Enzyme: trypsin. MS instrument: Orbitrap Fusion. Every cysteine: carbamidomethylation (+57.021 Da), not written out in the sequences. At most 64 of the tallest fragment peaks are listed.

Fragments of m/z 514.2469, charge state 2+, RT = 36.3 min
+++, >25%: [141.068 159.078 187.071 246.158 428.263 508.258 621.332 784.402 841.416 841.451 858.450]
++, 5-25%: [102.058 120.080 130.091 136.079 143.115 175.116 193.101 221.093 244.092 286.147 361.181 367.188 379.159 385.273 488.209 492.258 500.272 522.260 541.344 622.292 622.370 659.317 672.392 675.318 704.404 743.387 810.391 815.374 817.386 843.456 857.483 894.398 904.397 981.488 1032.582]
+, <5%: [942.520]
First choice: GEGYLFDAR (confidence 0.99)
Modifications: none | Matched intensity: 55% | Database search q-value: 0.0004 | Measured neutral mass: 1026.479 Da
Annotated peaks: y1 at 175.116, y2 at 246.158, y3 at 361.181, y4 at 508.258, y5 at 621.332, y6 at 784.402, y7 at 841.416, b2 at 187.071, b3 at 244.092, a2 at 159.078, int(GY) at 221.093, imm. F at 120.080